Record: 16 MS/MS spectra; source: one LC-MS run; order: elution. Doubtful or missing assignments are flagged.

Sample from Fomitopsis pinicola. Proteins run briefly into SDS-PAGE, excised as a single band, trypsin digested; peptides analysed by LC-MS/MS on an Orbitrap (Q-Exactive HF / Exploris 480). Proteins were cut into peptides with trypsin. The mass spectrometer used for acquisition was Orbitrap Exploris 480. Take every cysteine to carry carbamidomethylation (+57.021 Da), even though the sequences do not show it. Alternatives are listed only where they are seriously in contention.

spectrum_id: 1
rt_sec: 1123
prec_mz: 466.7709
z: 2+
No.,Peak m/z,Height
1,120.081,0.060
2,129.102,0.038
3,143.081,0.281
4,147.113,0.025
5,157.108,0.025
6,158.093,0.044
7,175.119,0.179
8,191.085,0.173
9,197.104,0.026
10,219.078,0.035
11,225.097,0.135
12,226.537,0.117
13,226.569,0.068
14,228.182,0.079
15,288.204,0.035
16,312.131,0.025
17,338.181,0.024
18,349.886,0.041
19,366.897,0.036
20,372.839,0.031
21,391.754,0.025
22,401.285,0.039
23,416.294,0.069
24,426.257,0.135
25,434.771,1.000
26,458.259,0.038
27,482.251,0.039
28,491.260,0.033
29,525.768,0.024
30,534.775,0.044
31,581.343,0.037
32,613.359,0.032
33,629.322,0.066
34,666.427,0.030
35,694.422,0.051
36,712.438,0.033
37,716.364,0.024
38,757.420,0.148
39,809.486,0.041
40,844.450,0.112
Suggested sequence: RVM(+15.99)ELLR
Certainty: 90%
Could also be: none found
PTMs: oxidation on M3 | Molecular formula: C39H73N13O11S
What each peak is: 434.771 [prec-CH4SO^2]; 175.119 [y_1]; 228.182 [a_2]; 694.422 [b_6-CH4SO]; 158.093 [y_1-NH3]; 401.285 [y_3]; 458.259 [prec-NH3^2]; 581.343 [b_5-CH4SO]; 288.204 [y_2]; 712.438 [y_6-CH4SO]; 157.108 [y_1-H2O]

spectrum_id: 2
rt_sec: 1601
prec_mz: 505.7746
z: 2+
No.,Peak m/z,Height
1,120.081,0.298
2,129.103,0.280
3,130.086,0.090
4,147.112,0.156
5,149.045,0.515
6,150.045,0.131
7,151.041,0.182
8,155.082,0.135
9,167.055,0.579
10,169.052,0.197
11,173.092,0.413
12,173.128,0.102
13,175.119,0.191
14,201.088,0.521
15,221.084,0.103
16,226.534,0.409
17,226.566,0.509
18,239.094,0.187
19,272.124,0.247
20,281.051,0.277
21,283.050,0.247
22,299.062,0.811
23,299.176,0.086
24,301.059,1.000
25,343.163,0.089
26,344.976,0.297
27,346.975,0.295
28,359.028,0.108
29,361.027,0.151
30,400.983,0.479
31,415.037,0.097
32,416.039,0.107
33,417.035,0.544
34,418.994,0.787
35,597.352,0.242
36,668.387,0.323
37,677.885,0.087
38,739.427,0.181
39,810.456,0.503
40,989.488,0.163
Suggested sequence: AEAAAFFKR
Certainty: 99%
Could also be: none found
PTMs: none | Molecular formula: C47H71N13O12
What each peak is: 201.088 [b_2]; 810.456 [y_7]; 173.092 [a_2]; 668.387 [y_5]; 120.081 [imm F]; 272.124 [b_3]; 597.352 [y_4]; 175.119 [y_1]; 739.427 [y_6]; 343.163 [b_4]; 299.176 [y_4^2]

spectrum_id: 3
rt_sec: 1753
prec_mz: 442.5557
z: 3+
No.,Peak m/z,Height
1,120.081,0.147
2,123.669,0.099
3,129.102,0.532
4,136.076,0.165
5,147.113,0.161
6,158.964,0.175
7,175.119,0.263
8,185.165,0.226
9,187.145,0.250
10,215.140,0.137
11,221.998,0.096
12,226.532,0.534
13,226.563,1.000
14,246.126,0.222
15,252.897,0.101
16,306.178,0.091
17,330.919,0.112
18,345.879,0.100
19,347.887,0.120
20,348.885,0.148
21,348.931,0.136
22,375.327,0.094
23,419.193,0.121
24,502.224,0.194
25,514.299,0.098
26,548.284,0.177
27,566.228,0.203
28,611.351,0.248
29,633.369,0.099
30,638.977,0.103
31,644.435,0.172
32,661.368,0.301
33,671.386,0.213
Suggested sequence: IRDYLVM(+15.99)EDR
Certainty: 99%
Could also be: none found
PTMs: oxidation on M7 | Molecular formula: C56H92N16O19S
What each peak is: 661.368 [b_5]; 175.119 [y_1]; 566.228 [y_4]; 502.224 [y_4-CH4SO]; 548.284 [b_4]; 136.076 [imm Y]; 419.193 [y_3]; 633.369 [a_5]

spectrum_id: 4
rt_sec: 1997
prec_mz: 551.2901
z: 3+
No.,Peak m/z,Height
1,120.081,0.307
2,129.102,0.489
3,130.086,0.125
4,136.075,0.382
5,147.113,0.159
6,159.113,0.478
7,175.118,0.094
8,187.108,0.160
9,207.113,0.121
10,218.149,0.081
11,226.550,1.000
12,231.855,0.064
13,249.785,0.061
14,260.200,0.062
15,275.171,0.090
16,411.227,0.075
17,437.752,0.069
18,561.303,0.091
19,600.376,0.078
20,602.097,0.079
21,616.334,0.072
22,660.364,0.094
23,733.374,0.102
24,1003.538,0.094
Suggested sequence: SVSFVEEHHQALLR
Certainty: 90%
Could also be: none found
PTMs: none | Molecular formula: C73H114N22O22
What each peak is: 159.113 [a_2]; 120.081 [imm F]; 187.108 [b_2]; 733.374 [y_12^2]; 1003.538 [y_8]; 175.118 [y_1]; 600.376 [y_5]; 616.334 [y_10^2]; 437.752 [y_7^2]

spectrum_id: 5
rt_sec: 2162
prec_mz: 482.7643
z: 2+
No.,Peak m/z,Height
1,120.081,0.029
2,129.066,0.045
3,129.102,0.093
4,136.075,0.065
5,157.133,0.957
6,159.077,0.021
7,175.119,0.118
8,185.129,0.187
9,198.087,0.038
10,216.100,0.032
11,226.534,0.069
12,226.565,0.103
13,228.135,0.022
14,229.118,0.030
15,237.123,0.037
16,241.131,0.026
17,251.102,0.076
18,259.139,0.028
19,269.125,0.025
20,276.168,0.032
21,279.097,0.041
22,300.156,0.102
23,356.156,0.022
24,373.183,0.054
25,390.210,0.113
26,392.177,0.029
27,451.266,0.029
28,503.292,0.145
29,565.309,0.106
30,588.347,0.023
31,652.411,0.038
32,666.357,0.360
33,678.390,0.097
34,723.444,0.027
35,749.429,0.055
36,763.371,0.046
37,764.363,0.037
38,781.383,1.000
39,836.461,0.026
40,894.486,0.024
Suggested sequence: AGSALNYIR
Certainty: 90%
Could also be: none found
PTMs: none | Molecular formula: C42H69N13O13
What each peak is: 175.119 [y_1]; 565.309 [y_4]; 678.390 [y_5]; 136.075 [imm Y]; 749.429 [y_6]; 129.066 [b_2]; 198.087 [b_3-H2O]; 216.100 [b_3]; 451.266 [y_3]; 836.461 [y_7]; 269.125 [b_4-H2O]
Further peaks fit a co-eluting peptide: AIDYLNTR [z=2] - 185.129 [b_2]; 276.168 [y_2]; 300.156 [b_3]; 390.210 [y_3]; 503.292 [y_4]; 666.357 [y_5]; 781.383 [y_6]

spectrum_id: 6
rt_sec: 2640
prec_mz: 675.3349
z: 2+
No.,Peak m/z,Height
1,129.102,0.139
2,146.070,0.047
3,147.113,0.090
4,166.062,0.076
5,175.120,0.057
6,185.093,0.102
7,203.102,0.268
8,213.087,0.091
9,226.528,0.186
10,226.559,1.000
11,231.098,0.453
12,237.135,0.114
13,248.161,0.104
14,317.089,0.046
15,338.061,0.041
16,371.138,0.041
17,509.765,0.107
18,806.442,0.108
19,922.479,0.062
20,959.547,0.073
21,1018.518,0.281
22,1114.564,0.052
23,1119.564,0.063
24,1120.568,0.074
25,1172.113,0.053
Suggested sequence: TETPDLNMTVTK
Certainty: 90%
Could also be: none found
PTMs: none | Molecular formula: C56H96N14O22S
What each peak is: 231.098 [b_2]; 1018.518 [y_9]; 203.102 [a_2]; 129.102 [y_1-H2O]; 806.442 [y_7]; 509.765 [y_9^2]; 248.161 [y_2]; 213.087 [b_2-H2O]; 147.113 [y_1]; 1120.568 [y_10+i]; 1119.564 [y_10]

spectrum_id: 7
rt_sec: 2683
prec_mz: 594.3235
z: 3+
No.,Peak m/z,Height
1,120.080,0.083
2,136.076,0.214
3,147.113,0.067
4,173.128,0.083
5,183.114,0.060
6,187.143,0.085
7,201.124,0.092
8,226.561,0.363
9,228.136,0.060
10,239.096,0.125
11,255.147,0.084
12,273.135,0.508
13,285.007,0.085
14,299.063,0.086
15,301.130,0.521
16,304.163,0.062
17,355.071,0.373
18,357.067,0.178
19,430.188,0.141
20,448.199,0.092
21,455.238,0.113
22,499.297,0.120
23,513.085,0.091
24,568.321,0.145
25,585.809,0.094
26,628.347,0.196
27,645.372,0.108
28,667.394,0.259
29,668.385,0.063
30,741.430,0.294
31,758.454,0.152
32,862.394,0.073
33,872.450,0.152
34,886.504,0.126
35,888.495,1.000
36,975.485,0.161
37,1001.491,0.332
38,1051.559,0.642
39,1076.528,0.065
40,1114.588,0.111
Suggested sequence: TSIRLEGDEIVINGHK
Certainty: 90%
Could also be: none found
PTMs: none | Molecular formula: C76H129N23O26
What each peak is: 1001.491 [b_9]; 667.394 [y_6]; 872.450 [b_8]; 568.321 [y_5]; 455.238 [y_4]; 1114.588 [b_10]; 147.113 [y_1]

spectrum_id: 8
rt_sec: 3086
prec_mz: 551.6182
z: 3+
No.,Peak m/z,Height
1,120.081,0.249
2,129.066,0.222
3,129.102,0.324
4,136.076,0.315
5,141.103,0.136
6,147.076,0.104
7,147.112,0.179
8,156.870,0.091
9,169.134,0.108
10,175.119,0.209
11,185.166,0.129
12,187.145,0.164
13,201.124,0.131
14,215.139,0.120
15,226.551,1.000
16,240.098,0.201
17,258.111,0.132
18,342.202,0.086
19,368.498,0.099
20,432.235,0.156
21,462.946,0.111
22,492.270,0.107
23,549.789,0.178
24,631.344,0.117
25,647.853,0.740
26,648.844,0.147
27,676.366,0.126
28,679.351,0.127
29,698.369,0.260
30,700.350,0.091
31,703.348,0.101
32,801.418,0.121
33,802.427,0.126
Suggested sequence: EQTPVDRFQYLTR
Certainty: 90%
Could also be: none found
PTMs: none | Molecular formula: C73H113N21O23
What each peak is: 647.853 [y_10^2]; 136.076 [imm Y]; 698.369 [y_11^2]; 120.081 [imm F]; 175.119 [y_1]; 240.098 [b_2-H2O]; 549.789 [y_8^2]; 432.235 [y_10^3]; 258.111 [b_2]; 492.270 [y_7^2]

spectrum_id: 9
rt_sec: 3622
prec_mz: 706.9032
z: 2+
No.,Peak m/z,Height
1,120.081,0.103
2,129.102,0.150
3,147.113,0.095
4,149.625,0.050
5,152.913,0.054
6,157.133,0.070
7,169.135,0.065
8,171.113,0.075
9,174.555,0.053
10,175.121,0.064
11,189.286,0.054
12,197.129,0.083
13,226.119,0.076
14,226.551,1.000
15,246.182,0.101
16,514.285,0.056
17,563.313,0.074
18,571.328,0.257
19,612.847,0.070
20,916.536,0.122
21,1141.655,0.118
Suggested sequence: IGTPQSEDILIVK
Certainty: 90%
Could also be: none found
PTMs: none | Molecular formula: C63H109N15O21
What each peak is: 571.328 [y_10^2]; 129.102 [y_1-H2O]; 916.536 [y_8]; 1141.655 [y_10]; 246.182 [y_2]; 147.113 [y_1]; 171.113 [b_2]; 612.847 [y_11-H2O^2]; 514.285 [y_9-NH3^2]

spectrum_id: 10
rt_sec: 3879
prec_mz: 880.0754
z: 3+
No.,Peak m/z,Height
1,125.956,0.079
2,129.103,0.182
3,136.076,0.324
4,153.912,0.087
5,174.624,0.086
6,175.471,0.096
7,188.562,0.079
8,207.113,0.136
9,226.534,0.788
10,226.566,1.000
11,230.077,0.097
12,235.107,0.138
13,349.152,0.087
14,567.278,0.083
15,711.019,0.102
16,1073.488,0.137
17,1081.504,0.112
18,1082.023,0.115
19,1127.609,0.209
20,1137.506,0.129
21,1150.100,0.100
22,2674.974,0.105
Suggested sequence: YANQSSAVFYKEILNTM(+15.99)DEGEGR
Certainty: 60%
Could also be: none found
What each peak is: 136.076 [imm Y]; 235.107 [b_2]; 1073.488 [y_10-CH4SO]; 207.113 [a_2]; 1137.506 [y_10]; 1081.504 [y_19^2]; 349.152 [b_3]

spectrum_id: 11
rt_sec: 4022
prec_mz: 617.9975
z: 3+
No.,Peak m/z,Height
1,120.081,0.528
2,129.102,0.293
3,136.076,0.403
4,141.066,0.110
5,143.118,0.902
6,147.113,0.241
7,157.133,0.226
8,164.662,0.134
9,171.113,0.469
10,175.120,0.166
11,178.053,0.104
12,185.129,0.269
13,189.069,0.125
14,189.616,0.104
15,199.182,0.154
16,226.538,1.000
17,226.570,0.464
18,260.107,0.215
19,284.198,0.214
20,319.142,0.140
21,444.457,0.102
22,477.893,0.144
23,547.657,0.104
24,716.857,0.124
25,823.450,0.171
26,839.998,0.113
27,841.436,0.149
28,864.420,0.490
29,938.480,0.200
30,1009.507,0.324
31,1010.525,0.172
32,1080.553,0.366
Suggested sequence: AVLAVNGFAADGNMFVKK
Certainty: 90%
Could also be: none found
PTMs: none | Molecular formula: C84H134N22O23S
What each peak is: 143.118 [a_2]; 120.081 [imm F]; 171.113 [b_2]; 1080.553 [y_10]; 1009.507 [y_9]; 129.102 [y_1-H2O]; 185.129 [int(LA)]; 147.113 [y_1]; 157.133 [int(LA-CO)]; 284.198 [b_3]; 938.480 [y_8]; 823.450 [y_7]; 841.436 [y_16^2]; 319.142 [int(NGF)]

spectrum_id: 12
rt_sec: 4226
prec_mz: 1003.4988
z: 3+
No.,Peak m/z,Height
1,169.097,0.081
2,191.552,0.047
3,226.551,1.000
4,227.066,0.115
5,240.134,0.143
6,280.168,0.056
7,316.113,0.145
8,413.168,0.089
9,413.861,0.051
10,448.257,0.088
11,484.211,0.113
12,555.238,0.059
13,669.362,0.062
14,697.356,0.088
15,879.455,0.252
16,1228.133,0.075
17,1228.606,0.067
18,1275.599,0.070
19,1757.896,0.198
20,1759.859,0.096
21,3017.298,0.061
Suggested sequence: (+42.01)-SDAPAAPVTENGVPPATEEKVVEETPGFK
Certainty: 60%
Could also be: none found
What each peak is: 879.455 [y_16^2]; 1757.896 [y_16]; 316.113 [b_3]; 240.134 [int(APA)]; 227.066 [b_2-H2O]; 484.211 [b_5]; 413.168 [b_4]; 448.257 [y_4]; 555.238 [b_6]

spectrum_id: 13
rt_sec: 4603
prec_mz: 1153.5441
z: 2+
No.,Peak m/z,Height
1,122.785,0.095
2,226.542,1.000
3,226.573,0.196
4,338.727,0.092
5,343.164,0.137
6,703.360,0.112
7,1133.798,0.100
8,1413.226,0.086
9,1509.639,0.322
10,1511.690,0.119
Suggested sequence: NVEVIELPGYDGSDDAETVAGR
Certainty: 60%
Could also be: none found
What each peak is: 1509.639 [y_15]; 343.164 [b_3]; 703.360 [y_7]

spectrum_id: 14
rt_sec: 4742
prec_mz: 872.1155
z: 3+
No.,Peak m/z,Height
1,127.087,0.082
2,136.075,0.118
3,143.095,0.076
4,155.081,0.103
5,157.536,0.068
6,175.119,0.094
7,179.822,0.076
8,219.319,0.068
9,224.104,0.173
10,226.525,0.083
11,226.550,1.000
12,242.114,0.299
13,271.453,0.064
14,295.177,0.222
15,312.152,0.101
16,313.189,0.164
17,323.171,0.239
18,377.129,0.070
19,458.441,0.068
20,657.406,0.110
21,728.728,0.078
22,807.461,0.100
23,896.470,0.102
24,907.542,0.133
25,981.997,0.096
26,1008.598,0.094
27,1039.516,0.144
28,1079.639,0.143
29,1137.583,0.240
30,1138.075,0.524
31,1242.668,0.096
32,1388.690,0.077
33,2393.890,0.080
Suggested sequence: GPSVPVDTACSSTLYATHLAVQALR
Certainty: 90%
Could also be: none found
PTMs: only the fixed ones | Molecular formula: C113H184N32O37S
What each peak is: 1138.075 [y_21^2+i]; 242.114 [b_3]; 1137.583 [y_21^2]; 323.171 [b_4-H2O]; 224.104 [b_3-H2O]; 313.189 [int(QAL)]; 1039.516 [y_19^2]; 1079.639 [y_10]; 907.542 [y_8]; 136.075 [imm Y]; 657.406 [y_6]; 155.081 [b_2]; 981.997 [y_18^2]; 1008.598 [y_9]; 175.119 [y_1]; 127.087 [a_2]

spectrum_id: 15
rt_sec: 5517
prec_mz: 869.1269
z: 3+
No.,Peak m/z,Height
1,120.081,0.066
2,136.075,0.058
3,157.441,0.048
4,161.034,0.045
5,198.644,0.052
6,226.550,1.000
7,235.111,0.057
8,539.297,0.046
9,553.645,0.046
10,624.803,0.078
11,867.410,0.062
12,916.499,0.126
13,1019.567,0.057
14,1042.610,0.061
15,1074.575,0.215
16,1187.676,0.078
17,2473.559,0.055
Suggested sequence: AYAQNAFTPGNLAVLGTGIDAATLQK
Certainty: 60%
Could also be: none found
What each peak is: 1187.676 [y_12]; 120.081 [imm F]; 867.410 [b_8]; 136.075 [imm Y]; 235.111 [b_2]

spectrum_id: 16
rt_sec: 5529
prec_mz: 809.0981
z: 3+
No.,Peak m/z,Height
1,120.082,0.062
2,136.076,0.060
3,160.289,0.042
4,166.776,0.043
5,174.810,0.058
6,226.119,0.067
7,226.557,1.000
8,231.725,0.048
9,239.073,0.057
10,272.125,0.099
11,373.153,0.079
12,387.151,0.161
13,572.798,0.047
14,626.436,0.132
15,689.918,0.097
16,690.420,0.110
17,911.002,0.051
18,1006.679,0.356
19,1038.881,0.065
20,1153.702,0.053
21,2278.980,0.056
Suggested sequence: DGVDIAFVDDPQM(+15.99)PGLIPLIKR
Certainty: 90%
Could also be: none found
PTMs: oxidation on M13 | Molecular formula: C109H177N27O33S
What each peak is: 1006.679 [y_9]; 387.151 [b_4]; 626.436 [y_5]; 690.420 [y_12^2+i]; 272.125 [b_3]; 689.918 [y_12^2]; 373.153 [int(PQM(+15.99))]; 120.082 [imm F]